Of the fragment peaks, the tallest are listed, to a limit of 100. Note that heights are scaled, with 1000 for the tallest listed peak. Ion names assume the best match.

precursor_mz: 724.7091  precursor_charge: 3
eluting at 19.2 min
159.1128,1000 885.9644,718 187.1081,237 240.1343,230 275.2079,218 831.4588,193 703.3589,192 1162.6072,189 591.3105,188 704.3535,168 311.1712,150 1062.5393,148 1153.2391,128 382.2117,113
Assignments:
* 159.1128 = a2
* 187.1081 = b2
* 240.1343 = int(APA)
* 275.2079 = y2
* 311.1712 = int(APAA)
* 382.2117 = int(PAAAA)
* 703.3589 = y6
* 831.4588 = y7
* 885.9644 = y17 2+
* 1162.6072 = y10
What it could be:
1. SVGSAPAAAAQVTTEKPSEDKK - good
PTMs: none; Molecular formula: C91H154N26O35; Calculated monoisotopic mass: 2171.1070 Da; Precursor mass error: -0.7 ppm; Matched intensity: 84%; Backbone bonds with an ion: 6 of 21; Order not fixed by the main ion series: S1-V2, G3-A5, P6-V12, T13-E15, P17-D20

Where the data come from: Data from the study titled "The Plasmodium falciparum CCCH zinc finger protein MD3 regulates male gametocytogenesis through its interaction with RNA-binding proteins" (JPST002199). The peptides come from proteins digested with trypsin. Spectra were acquired by HCD fragmentation.